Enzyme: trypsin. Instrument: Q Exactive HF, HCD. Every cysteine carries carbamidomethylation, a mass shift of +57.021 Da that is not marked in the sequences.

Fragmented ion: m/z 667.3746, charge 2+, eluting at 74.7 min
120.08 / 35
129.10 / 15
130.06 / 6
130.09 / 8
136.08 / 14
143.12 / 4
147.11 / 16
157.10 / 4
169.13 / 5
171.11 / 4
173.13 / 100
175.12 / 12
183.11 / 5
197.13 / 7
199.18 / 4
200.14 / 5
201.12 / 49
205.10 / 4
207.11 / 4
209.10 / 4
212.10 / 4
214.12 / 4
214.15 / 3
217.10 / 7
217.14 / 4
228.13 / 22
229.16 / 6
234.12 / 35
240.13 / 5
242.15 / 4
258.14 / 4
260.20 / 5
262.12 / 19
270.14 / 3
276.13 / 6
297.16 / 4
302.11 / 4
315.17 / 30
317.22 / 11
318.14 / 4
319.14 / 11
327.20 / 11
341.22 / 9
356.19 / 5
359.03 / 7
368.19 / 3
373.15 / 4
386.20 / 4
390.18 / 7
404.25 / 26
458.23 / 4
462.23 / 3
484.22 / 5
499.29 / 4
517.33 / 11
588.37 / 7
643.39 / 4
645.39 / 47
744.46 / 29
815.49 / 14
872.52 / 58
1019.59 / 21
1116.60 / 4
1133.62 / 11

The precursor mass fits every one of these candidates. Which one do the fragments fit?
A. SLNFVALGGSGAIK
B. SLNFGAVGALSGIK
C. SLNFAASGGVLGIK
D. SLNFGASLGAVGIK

Select B (SLNFGAVGALSGIK). Matches (b and y ions) = 8 for A, 15 for B, 9 for C and 11 for D.

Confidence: 0.99
Labelled peaks: 147.11 = y1; 260.20 = y2; 317.22 = y3; 404.25 = y4; 517.33 = y5; 588.37 = y6; 645.39 = y7; 744.46 = y8; 815.49 = y9; 872.52 = y10; 1019.59 = y11; 1133.62 = y12; 201.12 = b2; 315.17 = b3; 462.23 = b4; 129.10 = y1-H2O; 130.09 = y1-NH3; 1116.60 = y12-NH3; 183.11 = b2-H2O; 297.16 = b3-H2O; 173.13 = a2; 143.12 = int(AV-CO); 157.10 = int(VG); 171.11 = int(AV); 200.14 = int(LN-CO); 205.10 = int(FG); 228.13 = int(LN); 234.12 = int(NF-CO); 240.13 = int(LSG-H2O); 242.15 = int(GAL); 258.14 = int(LSG); 262.12 = int(NF); 276.13 = int(FGA); 319.14 = int(NFG); 341.22 = int(VGAL); 390.18 = int(NFGA); 120.08 = Imm-F